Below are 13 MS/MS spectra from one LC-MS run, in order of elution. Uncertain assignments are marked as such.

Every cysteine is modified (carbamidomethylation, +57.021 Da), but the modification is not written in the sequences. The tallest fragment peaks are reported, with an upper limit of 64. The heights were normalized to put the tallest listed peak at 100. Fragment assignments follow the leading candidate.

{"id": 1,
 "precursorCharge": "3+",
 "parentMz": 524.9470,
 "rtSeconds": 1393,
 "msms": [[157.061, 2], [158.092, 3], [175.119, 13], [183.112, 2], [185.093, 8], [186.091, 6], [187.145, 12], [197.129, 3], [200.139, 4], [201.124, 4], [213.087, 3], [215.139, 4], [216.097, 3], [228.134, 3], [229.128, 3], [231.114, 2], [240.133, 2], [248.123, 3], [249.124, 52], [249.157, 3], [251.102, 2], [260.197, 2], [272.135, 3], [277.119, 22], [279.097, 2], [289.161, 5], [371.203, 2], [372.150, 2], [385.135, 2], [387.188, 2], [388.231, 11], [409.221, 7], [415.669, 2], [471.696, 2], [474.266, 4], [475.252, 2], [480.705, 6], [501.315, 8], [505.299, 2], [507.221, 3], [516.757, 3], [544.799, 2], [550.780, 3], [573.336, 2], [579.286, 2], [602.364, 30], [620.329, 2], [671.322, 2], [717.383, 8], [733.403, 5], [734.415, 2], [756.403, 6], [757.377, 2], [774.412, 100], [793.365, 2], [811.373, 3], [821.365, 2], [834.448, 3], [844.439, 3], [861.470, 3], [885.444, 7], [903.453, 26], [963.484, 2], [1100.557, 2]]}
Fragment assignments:
505.299 y4
620.329 y5
733.403 y6
861.470 y7
544.799 y9 2+
372.150 b3
844.439 y7-NH3
216.097 a2
Top hit: NEQLNIQLDTEKK, probability 0.90
Formula: C66H113N19O25 | Mass error: +2.3 ppm | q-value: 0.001 | Observed mass: 1571.819 Da
Likely co-fragmented peptide: FEGDTLVNR [z=2] - y1 175.119, b2 277.119, y2 289.161, y3 388.231, y4 501.315, y5 602.364, y6 717.383, y7 774.412, y8 903.453

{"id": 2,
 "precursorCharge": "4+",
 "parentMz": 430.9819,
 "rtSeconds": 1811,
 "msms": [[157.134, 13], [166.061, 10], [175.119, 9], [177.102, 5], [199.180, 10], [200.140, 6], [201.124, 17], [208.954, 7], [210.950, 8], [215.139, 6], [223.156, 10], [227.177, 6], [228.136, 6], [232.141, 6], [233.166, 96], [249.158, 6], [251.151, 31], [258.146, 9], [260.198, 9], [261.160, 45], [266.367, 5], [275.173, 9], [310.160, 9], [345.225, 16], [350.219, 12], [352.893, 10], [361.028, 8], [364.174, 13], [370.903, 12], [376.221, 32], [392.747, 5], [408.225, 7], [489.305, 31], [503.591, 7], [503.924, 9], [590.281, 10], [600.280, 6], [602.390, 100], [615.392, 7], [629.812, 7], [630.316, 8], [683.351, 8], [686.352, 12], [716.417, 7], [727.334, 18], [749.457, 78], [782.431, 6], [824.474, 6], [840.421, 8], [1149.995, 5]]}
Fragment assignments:
590.281 y5
727.334 y6
364.174 y6 2+
840.421 y7
629.812 y11 2+
686.352 y12 2+
503.591 y13 3+
350.219 b3
782.431 b7
258.146 y2-H2O
503.924 y13 3+ iso1
630.316 y11 2+ iso1
Top hit: VIHIGFDVIHAENEK, probability 0.90
Formula: C78H121N21O23 | Mass error: +2.4 ppm | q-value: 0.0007 | Observed mass: 1719.898 Da

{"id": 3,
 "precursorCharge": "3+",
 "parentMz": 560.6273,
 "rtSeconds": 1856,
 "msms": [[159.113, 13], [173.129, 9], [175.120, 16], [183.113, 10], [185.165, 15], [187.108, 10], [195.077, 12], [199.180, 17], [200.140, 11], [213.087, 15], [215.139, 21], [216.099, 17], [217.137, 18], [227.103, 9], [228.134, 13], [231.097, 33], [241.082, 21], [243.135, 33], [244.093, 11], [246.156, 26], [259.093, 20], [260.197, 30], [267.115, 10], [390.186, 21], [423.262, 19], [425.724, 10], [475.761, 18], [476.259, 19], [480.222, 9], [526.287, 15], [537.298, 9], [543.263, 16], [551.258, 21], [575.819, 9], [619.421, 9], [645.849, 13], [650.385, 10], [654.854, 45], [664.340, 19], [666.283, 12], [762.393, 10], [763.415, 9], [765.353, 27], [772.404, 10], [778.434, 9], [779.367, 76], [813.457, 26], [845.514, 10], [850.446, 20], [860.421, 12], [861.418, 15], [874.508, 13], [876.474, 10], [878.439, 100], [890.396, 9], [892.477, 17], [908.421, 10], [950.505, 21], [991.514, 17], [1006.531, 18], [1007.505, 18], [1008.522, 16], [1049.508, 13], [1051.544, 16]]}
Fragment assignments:
260.197 y2
537.298 y4
650.385 y5
813.457 y6
950.505 y7
475.761 y7 2+
1051.544 y8
526.287 y8 2+
575.819 y9 2+
654.854 y11 2+
259.093 b2
645.849 y11-H2O 2+
241.082 b2-H2O
231.097 a2
476.259 y7 2+ iso1
Top hit: EEIGTVTHYLYNIK, probability 0.99
Formula: C77H118N18O24 | Mass error: +2.0 ppm | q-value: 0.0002 | Observed mass: 1678.860 Da

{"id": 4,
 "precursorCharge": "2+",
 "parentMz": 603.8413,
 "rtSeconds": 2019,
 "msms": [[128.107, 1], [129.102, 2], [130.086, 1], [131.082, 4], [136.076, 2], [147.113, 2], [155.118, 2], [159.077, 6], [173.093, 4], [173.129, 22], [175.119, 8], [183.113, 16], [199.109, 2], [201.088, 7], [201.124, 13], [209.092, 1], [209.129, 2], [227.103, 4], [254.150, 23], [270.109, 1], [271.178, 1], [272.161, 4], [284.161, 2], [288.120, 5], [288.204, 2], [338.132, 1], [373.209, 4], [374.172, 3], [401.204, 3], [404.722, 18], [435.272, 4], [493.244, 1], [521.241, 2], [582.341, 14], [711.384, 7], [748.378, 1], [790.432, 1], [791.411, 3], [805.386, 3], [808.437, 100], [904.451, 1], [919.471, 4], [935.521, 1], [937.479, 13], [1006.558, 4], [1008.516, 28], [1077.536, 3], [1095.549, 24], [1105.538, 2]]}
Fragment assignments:
147.113 y1
935.521 y8
1006.558 y9
201.124 b2
272.161 b3
129.102 y1-H2O
130.086 y1-NH3
183.113 b2-H2O
254.150 b3-H2O
173.129 a2
270.109 int(ASE-H2O)
288.120 int(ASE)
Top hit: TVASEFVNVLK, probability 0.90
Formula: C55H91N13O17 | Mass error: +2.0 ppm | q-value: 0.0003 | Observed mass: 1205.668 Da
Likely co-fragmented peptide: LSAEPEFFIR [z=2] - y1 175.119, y2 288.204, b4 401.204, y3 435.272, y4 582.341, y5 711.384, y6 808.437, y7 937.479, y8 1008.516, y9 1095.549

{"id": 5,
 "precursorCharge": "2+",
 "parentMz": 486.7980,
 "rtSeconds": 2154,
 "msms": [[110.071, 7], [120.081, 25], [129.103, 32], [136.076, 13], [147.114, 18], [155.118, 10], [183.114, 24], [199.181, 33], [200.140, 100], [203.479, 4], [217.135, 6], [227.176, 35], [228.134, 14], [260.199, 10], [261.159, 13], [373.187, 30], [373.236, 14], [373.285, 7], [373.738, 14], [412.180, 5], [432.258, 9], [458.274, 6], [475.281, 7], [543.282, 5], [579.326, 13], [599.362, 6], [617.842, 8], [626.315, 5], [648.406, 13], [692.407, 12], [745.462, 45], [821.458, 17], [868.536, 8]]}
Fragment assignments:
147.114 y1
260.199 y2
373.285 y3
648.406 y5
745.462 y6
373.236 y6 2+
228.134 b2
129.103 y1-H2O
200.140 a2
199.181 int(LL-CO)
227.176 int(LL)
373.187 int(PFQ)
599.362 int(PFQLL)
120.081 immonium F
Top hit: NLPFQLLK, probability 0.99
Formula: C47H77N11O11 | Mass error: +1.1 ppm | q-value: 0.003 | Observed mass: 971.581 Da

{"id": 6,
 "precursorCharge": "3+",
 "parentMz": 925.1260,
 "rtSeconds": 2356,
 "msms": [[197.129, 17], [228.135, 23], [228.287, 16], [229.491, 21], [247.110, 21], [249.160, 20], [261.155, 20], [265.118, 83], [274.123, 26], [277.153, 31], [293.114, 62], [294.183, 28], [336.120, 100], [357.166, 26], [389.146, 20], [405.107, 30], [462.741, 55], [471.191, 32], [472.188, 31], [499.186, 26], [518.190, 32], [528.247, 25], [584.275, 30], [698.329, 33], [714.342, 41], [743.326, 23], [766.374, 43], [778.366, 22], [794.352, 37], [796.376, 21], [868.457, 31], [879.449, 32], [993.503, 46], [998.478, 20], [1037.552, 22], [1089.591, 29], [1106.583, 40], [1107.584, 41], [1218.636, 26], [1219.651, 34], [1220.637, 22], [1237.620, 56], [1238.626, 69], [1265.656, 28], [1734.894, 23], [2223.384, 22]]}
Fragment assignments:
528.247 y4
714.342 y6
462.741 y8 2+
1037.552 y9
1265.656 y11
1734.894 y15
293.114 b2
265.118 a2
698.329 int(PCVLNN)
Top hit: EYIENYLNPCVLNNIPISVDEHK, probability 0.90
Formula: C123H189N31O40S | Mass error: +4.8 ppm | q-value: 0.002 | Observed mass: 2772.356 Da

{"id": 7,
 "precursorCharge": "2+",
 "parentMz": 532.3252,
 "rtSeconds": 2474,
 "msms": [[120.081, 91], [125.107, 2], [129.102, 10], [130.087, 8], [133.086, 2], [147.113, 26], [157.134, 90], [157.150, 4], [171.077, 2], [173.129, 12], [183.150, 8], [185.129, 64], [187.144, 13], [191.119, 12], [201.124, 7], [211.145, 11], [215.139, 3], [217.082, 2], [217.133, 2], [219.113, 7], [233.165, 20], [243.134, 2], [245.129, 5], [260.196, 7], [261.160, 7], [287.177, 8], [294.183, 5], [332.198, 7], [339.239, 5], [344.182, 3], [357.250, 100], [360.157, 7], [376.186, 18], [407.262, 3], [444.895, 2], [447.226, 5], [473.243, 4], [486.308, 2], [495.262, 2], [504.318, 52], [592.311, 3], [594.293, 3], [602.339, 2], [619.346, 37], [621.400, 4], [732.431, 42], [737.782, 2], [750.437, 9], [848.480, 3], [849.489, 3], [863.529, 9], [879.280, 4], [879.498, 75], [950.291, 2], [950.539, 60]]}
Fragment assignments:
147.113 y1
294.183 y2
407.262 y3
621.400 y5
750.437 y6
863.529 y7
201.124 b2
129.102 y1-H2O
130.087 y1-NH3
732.431 y6-H2O
173.129 a2
344.182 int(LET)
120.081 immonium F
Top hit: LSLETLLFK, probability 0.99
Formula: C51H86N10O14 | Mass error: +3.1 ppm | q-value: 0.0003 | Observed mass: 1062.636 Da

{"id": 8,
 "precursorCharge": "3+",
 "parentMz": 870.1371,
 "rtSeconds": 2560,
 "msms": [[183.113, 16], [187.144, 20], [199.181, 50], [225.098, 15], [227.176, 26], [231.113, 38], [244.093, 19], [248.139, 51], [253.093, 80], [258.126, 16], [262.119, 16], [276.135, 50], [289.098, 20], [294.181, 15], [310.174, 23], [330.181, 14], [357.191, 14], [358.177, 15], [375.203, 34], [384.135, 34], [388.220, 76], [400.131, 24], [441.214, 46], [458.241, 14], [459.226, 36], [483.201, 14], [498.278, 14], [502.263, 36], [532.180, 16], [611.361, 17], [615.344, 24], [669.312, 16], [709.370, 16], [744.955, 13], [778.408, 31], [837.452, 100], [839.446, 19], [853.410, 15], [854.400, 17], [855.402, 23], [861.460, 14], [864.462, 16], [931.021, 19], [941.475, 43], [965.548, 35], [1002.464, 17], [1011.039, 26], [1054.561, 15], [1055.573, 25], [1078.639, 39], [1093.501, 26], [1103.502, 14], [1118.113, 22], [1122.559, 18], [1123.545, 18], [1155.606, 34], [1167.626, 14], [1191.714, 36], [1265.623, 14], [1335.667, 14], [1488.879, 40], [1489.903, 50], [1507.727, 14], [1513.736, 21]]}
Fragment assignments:
294.181 y2
498.278 y4
611.361 y5
837.452 y7
965.548 y8
1078.639 y9
1191.714 y10
1488.879 y13
744.955 y13 2+
276.135 b2
375.203 b3
258.126 b2-H2O
357.191 b3-H2O
358.177 b3-NH3
458.241 b4-H2O
459.226 b4-NH3
1103.502 b9-NH3
1513.736 b13-NH3
248.139 a2
864.462 prec-NH3 3+
532.180 int(CQEN)
Top hit: QFVTLCQENPSILLKPELGFFK, probability 0.90
Formula: C122H190N28O33S | Mass error: +4.7 ppm | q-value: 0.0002 | Observed mass: 2607.389 Da
Likely co-fragmented peptide: LLDNETLYYLNPSGK [z=2] - b2 227.176, y4 388.220, y5 502.263, y6 615.344, y7 778.408, y8 941.475, y9 1054.561, y10 1155.606

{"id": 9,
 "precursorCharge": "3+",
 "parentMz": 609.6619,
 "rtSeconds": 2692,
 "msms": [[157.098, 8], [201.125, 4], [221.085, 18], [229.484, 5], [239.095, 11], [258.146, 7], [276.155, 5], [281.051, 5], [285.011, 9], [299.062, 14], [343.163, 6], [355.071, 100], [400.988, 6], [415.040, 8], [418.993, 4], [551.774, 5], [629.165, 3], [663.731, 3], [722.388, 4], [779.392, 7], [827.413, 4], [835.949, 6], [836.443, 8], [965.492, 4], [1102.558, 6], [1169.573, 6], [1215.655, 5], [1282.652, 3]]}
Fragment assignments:
276.155 y2
965.492 y8
1102.558 y9
551.774 y9 2+
1215.655 y10
779.392 y13 2+
835.949 y14 2+
157.098 b2
258.146 y2-H2O
827.413 y14-NH3 2+
343.163 int(LDN)
Top hit: GVLDNLLHNSFDLIEK, probability 0.90
Formula: C82H131N21O26 | Mass error: +3.5 ppm | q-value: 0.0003 | Observed mass: 1825.964 Da

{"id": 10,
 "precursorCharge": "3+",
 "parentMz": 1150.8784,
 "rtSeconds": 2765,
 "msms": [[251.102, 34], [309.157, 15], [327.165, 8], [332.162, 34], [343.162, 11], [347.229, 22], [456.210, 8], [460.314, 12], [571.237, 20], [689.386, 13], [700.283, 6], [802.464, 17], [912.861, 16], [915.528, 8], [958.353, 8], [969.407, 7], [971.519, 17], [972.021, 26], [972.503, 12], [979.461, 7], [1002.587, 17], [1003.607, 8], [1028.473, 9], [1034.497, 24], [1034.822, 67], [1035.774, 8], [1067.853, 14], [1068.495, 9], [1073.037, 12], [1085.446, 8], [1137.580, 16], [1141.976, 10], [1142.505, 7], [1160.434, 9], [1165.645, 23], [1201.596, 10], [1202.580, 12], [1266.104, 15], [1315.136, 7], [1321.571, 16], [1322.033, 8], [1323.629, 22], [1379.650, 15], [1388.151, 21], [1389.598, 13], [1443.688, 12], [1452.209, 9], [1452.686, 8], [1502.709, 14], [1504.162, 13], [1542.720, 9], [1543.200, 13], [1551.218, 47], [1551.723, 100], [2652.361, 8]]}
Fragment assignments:
347.229 y3
460.314 y4
689.386 y6
802.464 y7
1002.587 y9
1165.645 y10
971.519 y16 2+
1201.596 y20 2+
1266.104 y21 2+
1323.629 y22 2+
1388.151 y23 2+
1502.709 y25 2+
1551.218 y26 2+
251.102 b2
1315.136 y22-NH3 2+
1379.650 y23-NH3 2+
1443.688 y24-NH3 2+
1542.720 y26-NH3 2+
332.162 b3-H2O
309.157 int(PTQ-H2O)
327.165 int(PTQ)
343.162 int(LND)
456.210 int(PTQE)
571.237 int(PTQED)
700.283 int(PTQEDE)
972.021 y16 2+ iso1
1551.723 y26 2+ iso1
Top hit: YSVPTQEDEEESDTRENYIYSILNDIISK, probability 0.99
Formula: C149H228N36O58 | Mass error: +3.9 ppm | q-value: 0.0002 | Observed mass: 3449.613 Da

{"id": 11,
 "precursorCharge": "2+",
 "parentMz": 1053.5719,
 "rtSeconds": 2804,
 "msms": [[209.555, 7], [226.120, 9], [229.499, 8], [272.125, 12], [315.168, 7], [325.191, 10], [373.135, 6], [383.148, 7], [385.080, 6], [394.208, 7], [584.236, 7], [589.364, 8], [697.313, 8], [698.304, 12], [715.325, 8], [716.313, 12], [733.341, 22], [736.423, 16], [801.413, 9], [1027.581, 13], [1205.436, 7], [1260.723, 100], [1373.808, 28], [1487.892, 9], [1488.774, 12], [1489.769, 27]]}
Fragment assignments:
589.364 y5
736.423 y6
1260.723 y11
1373.808 y12
733.341 b7
272.125 b3-H2O
715.325 b7-H2O
716.313 b7-NH3
226.120 int(PQ)
315.168 int(SNI)
Top hit: STTESNIIPQVSIFELLSK, probability 0.60
Observed mass: 2105.129 Da

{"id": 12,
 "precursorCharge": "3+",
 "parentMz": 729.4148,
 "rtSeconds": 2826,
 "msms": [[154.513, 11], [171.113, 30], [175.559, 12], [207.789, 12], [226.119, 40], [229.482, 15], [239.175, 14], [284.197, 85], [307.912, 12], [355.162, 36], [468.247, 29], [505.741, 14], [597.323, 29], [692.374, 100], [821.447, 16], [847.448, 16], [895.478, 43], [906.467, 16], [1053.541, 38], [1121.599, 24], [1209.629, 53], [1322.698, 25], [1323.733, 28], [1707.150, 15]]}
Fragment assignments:
692.374 y5
906.467 y7
1053.541 y8
1209.629 y10
1322.698 y11
895.478 y15 2+
171.113 b2
284.197 b3
226.119 int(PQ)
355.162 int(PQE)
468.247 int(IPQE)
Top hit: GLIIPQELLGVFVDPYKER, probability 0.90
Formula: C103H164N24O28 | Mass error: +3.6 ppm | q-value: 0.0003 | Observed mass: 2185.223 Da

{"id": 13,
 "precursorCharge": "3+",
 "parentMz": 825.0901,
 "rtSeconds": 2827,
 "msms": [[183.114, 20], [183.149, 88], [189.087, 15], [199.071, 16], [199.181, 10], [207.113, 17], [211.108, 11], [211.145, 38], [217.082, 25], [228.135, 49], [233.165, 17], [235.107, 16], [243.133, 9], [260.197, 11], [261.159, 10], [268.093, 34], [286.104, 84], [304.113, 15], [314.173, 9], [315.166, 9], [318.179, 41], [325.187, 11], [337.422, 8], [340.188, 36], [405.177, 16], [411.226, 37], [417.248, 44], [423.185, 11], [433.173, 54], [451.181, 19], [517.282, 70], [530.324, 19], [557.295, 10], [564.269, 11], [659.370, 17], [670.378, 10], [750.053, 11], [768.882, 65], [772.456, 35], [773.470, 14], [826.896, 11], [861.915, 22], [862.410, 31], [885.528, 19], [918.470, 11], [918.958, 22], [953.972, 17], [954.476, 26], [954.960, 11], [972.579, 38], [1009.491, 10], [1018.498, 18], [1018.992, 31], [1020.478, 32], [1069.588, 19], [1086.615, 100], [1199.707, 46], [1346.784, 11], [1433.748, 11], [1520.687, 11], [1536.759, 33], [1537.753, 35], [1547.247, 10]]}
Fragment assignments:
260.197 y2
517.282 y4
1536.759 y12
768.882 y12 2+
861.915 y14 2+
953.972 y16 2+
1018.498 y17 2+
228.135 b2
325.187 b3
1009.491 y17-H2O 2+
211.108 b2-NH3
314.173 int(IEA)
340.188 int(PIE)
411.226 int(PIEA)
862.410 y14 2+ iso1
954.476 y16 2+ iso1
1018.992 y17 2+ iso1
1537.753 y12 iso1
Top hit: LNPIEALADPFFDELRDPCIK, probability 0.90
Formula: C112H173N27O34S | Mass error: +5.1 ppm | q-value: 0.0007 | Observed mass: 2472.248 Da
Likely co-fragmented peptide: DTSFINSLIEIVGNK [z=2] - b2 217.082, y2 261.159, b3 304.113, y3 318.179, y4 417.248, b4 451.181, b5 564.269, y6 659.370, y7 772.456, y9 972.579, y10 1086.615, y11 1199.707

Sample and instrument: Sample details: organism: Plasmodium falciparum; strain: NF54; extract: streptavidin pull-down of biotinylated proteins; method: nanoLC-MS/MS Orbitrap Exploris 480 DDA positive mode. Proteins were cut into peptides with trypsin. Precursors were fragmented using HCD.